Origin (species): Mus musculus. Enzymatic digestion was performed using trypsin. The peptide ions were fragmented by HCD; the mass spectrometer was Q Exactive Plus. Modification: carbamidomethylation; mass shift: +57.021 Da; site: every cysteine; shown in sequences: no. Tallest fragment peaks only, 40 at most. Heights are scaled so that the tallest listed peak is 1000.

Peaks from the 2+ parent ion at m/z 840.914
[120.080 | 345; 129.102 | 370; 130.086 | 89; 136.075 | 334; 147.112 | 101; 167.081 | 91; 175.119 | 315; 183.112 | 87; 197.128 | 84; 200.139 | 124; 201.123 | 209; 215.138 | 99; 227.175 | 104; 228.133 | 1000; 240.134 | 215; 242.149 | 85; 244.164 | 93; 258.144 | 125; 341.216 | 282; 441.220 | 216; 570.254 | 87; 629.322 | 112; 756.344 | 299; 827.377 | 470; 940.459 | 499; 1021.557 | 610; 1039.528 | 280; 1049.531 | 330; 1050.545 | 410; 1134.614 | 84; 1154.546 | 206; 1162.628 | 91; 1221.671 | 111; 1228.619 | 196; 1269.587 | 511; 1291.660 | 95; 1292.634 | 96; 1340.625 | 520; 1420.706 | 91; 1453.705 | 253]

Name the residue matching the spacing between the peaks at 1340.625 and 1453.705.
Gap 113.080: leucine or isoleucine (L/I), residue mass 113.084.

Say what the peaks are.
| m/z | ion |
|---|---|
| 175.119 | y1 +R |
| 441.220 | y3 +HE |
| 570.254 | y4 +E |
| 756.344 | y5 +W |
| 827.377 | y6 +A |
| 940.459 | y7 +L |
| 1039.528 | y8 +V |
| 1154.546 | y9 +D |
| 1269.587 | y10 +D |
| 1340.625 | y11 +A |
| 1453.705 | y12 +L |
| 228.133 | b2 +IN |
| 341.216 | b3 +L |
| 200.139 | a2 |

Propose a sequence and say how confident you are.
INLADDVLAWEHER
Posterior probability: 90%

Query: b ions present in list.
b2 and b3.

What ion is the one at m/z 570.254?
What appears at m/z 570.254 is y4, namely the last 4 residues (EHER), charge 1+.